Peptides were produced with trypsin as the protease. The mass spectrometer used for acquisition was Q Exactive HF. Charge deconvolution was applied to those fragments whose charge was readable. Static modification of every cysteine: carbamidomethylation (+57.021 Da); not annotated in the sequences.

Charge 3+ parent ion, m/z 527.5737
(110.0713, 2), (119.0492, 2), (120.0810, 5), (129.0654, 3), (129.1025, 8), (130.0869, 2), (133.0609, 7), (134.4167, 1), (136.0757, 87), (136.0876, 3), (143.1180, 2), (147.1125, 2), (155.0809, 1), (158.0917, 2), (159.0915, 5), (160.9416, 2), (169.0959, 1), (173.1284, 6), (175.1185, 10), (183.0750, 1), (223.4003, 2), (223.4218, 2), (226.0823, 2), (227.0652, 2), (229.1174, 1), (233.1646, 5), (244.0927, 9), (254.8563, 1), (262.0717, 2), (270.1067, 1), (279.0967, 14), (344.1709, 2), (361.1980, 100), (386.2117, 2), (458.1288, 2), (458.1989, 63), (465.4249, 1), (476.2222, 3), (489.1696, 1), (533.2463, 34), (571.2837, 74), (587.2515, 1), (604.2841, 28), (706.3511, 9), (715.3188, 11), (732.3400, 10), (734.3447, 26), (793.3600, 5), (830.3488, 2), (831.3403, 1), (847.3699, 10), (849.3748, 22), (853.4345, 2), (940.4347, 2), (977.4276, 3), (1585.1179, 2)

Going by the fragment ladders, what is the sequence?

The precursor m/z of 527.5737 at charge 3+ translates to a neutral mass of 1579.699 Da.

The y series is read from the C-terminus and starts from water plus a proton (19.018):
y1 175.1185: +156.1007 = R
y2 361.1980: +186.0795 = W
y3 476.2222: +115.0242 = D
y4 533.2463: +57.0241 = G
y5 604.2841: +71.0378 = A
y6 732.3400: +128.0559 = Q
y7 847.3699: +115.0299 = D
MH+ - last y ion: 733.34 = a gap (residues unknown)

b ions read from the N-terminal end; the starting point is a proton (1.007):
b 458.1989: +457.1916 = a gap (residues unknown)
b 571.2837: +113.0848 = L/I
b 734.3447: +163.0610 = Y
b 849.3748: +115.0301 = D
b 977.4276: +128.0528 = Q

The steps fix [457.1916 Da]LYDQAGDWR, where a mass stands for residues that they leave open. Mass does not tell L from I, so L stands for either.

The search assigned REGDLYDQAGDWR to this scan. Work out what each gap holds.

457.1916: REGD, 457.192 by calculation
Whole peptide: calculated 1579.702 Da, measured 1579.699.

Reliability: 0.99
Fragment assignments: y1 at 175.1185, y2 at 361.1980, y3 at 476.2222, y4 at 533.2463, y5 at 604.2841, y6 at 732.3400, y7 at 847.3699, b4 at 458.1989, b5 at 571.2837, b6 at 734.3447, b7 at 849.3748, b8 at 977.4276, y1-17 at 158.0917, y2-17 at 344.1709, y5-17 at 587.2515, y6-17 at 715.3188, y7-17 at 830.3488, a6 at 706.3511, AG internal at 129.0654, DL internal at 229.1174, DQ internal at 244.0927, YD internal at 279.0967, Imm-Y at 136.0757, Imm-W at 159.0915